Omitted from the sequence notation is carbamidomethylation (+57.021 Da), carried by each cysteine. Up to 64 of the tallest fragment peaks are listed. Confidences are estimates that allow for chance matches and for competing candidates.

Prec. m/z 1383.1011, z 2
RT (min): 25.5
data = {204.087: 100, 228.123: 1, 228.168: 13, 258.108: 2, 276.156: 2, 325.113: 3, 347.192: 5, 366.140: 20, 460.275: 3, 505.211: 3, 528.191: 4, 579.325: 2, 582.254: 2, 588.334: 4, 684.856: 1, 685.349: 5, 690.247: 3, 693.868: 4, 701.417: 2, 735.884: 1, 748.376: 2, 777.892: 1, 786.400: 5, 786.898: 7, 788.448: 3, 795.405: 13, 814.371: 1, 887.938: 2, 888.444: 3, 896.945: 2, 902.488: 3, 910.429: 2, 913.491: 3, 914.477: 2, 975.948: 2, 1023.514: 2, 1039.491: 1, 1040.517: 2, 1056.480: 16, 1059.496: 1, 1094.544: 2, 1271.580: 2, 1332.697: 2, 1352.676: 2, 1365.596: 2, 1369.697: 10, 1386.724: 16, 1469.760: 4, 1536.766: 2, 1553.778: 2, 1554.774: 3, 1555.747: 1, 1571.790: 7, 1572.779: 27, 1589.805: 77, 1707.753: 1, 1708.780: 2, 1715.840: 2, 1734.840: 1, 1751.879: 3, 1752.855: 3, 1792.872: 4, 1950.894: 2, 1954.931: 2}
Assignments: 276.156 is y2; 347.192 is y3; 460.275 is y4; 588.334 is y5; 701.417 is y6; 788.448 is y7; 902.488 is y8; 258.108 is b2; 582.254 is b5-17; 910.429 is b8-17; 1023.514 is b9-17; 1094.544 is b10-17; 204.087 is HexNAc; 366.140 is HexHexNAc; 528.191 is Hex2HexNAc; 693.868 is Y0(2+); 795.405 is Y1(2+); 896.945 is Y2(2+); 1386.724 is Y0; 1589.805 is Y1; 1792.872 is Y2; 1954.931 is Y3
What it could be: {"QELN[+1378.4757]NSLQLAEK": "fairly high"}
Chemical formula: C110H185N19O62
Calculated mass: 2764.1907 Da
Explained intensity: 63%
Bonds covered: 8 of 11
From protein: Clusterin (CLU, Q29482)
Protein positions: 325-336
Neutral mass: 2764.188 Da
Order not shown by the fragments: Q1-E2, L3-N4, E11-K12

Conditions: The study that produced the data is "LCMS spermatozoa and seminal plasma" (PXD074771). The sample was sourced from Equus caballus. Conditions of this sample: material: seminal plasma. For digestion, trypsin was used. Instrument: Q Exactive HF, HCD.